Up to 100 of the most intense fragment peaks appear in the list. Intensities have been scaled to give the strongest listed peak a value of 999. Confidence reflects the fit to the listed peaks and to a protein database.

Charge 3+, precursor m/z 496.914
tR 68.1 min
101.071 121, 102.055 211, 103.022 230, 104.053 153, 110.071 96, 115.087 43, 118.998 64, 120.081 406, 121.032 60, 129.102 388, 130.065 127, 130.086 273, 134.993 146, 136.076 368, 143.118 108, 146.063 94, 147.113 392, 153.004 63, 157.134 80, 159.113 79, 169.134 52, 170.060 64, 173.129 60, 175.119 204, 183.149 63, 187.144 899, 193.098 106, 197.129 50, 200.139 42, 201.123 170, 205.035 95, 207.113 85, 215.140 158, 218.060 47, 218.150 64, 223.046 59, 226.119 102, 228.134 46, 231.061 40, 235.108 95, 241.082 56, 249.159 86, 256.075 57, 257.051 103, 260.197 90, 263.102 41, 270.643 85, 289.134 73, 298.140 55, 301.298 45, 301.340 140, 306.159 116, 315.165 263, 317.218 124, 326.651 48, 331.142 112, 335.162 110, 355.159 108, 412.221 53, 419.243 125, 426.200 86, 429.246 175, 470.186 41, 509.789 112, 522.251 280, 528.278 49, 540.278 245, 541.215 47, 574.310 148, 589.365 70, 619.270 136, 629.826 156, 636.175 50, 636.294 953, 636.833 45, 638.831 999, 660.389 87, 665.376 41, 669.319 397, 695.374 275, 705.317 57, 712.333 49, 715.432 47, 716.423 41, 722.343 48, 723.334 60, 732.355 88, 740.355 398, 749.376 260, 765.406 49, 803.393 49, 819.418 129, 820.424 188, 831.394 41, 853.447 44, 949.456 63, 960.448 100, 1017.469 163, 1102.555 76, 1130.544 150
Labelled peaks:
y(1) 175.119
y(2) 306.159
y(3) 419.243
y(4) 522.251
y(5) 636.294
y(6) 749.376
y(7) 820.424
y(8) 949.456
b(2) 200.139
b(3) 315.165
b(4) 412.221
b(5) 540.278
b(5)++ 270.643
b(6) 669.319
b(6)++ 335.162
b(7) 740.355
b(8) 853.447
y(2)-NH3 289.134
y(5)-NH3 619.270
y(6)-NH3 732.355
y(7)-NH3 803.393
b(3)-NH3 298.140
b(6)-NH3++ 326.651
b(7)-H2O 722.343
b(7)-NH3 723.334
internal INC 331.142
internal PQE 355.159
internal PQEA 426.200
internal DPQE 470.186
immonium Q 101.071
immonium E 102.055
immonium M 104.053
Sequences that fit:
- KADPQEAINCLMR | confident
Molecular formula: C61H105N19O20S2
Theoretical neutral mass: 1487.7225 Da
Intensity explained: 36%
Bonds covered: 11 of 12
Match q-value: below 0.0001
Source protein: Alpha-soluble NSF attachment protein (Napa, Q9DB05)
Species: Mus musculus
Order taken from the database: K1-A2

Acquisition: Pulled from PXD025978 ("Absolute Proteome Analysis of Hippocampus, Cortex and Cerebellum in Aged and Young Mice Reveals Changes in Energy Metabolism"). Sampled organism(s): Mus musculus. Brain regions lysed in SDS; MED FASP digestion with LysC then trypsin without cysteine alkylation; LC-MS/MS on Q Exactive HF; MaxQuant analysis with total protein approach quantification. Recorded for this sample: strain: C57BL/10J; extract: SDS lysate, MED FASP LysC and trypsin digest. The digesting enzyme was trypsin. Fragmentation was carried out by HCD, with Q Exactive HF as the instrument.